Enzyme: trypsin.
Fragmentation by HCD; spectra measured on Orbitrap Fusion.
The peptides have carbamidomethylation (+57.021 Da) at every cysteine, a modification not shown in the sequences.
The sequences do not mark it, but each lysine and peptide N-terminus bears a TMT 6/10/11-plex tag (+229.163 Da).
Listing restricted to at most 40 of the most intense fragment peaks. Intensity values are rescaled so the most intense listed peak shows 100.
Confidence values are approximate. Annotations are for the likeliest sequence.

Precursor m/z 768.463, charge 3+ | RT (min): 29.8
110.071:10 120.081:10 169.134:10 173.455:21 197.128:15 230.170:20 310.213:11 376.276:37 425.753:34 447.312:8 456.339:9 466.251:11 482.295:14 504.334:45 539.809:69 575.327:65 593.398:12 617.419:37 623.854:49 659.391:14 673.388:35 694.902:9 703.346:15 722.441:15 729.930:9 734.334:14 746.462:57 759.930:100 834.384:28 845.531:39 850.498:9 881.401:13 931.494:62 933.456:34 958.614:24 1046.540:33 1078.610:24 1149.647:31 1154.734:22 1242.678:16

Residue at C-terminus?
Lysine, written K.

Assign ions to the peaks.
y1 +K (376.276); y2 +Q (504.334); y3 +I (617.419); y4 +E (746.462); y5 +V (845.531); y6 +L (958.614); y8 +PV (1154.734); b2 +IL (456.339); b3 +H (593.398); b4 +E (722.441); b5 +Q (850.498); b5++ (425.753); b6++ +L (482.295); b7 +D (1078.610); b7++ (539.809); b8 +A (1149.647); b8++ (575.327); b9++ +P (623.854); b10++ +V (673.388); b11++ +L (729.930); int(PV-CO) (169.134); int(PV) (197.128); int(PVL) (310.213); immonium H (110.071); cleaved tag (230.170)

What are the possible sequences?
* ILHEQLDAPVLVEIQK | very strong, 99%